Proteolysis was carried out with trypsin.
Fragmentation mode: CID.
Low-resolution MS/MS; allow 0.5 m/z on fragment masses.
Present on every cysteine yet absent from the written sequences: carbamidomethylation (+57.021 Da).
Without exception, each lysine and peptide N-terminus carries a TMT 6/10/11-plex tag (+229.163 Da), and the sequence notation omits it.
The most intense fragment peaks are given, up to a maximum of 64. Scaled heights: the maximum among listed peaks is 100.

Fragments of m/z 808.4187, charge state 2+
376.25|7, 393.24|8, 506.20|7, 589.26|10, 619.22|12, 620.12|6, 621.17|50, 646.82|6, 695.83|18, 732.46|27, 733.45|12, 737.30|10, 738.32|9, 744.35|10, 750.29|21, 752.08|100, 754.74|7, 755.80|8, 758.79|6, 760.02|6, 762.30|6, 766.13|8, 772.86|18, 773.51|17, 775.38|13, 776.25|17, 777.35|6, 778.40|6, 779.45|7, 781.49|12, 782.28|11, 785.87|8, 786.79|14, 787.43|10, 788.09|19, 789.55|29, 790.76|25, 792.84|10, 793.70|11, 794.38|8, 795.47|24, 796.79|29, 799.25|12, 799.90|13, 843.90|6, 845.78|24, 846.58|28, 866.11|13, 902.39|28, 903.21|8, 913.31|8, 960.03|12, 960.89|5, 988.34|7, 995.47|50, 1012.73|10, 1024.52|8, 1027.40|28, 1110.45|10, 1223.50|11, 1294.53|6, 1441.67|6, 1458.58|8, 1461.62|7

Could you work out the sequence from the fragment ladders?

The precursor m/z of 808.4187 at charge 2+ translates to a neutral mass of 1614.823 Da.

With water plus a proton (19.018) as the starting point, the y ladder from the C-terminus reads:
y(n) 589.26: +570.24 = an unresolved gap
y(n) 995.47: +406.21 = an unresolved gap
y(n) 1110.45: +114.98 = D
y(n) 1223.50: +113.05 = L/I
The whole peptide (MH+) lies 392.33 above the last y ion, matching Y with the terminal +229.16

Beginning at a proton (1.007), read the b ions from the N-terminus:
b1 393.24: +392.23 = Y with the terminal +229.16
b2 506.20: +112.96 = L/I
b3 621.17: +114.97 = D
b4 750.29: +129.12 = E
b5 913.31: +163.02 = Y
b6 1027.40: +114.09 = N
b(n) 1294.53: +267.13 = an unresolved gap
b(n) 1441.67: +147.14 = F
What remains between the final b ion and the whole peptide (MH+, less water)? 156.15 = R

Together the steps give YLDEYN{267.13}FR, with each open stretch written as its mass. L = Leu or Ile.

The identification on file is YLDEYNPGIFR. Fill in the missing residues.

PGI accounts for the 267.13 gap (calc. 267.158).
Peptide mass: 1614.824 Da (calculated).

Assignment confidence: 99%
Explained peaks:
589.26  y_5
995.47  y_8
1110.45  y_9
1223.50  y_10
393.24  b_1
506.20  b_2
621.17  b_3
750.29  b_4
913.31  b_5
1027.40  b_6
1294.53  b_9
1441.67  b_10
799.25  p-H2O²⁺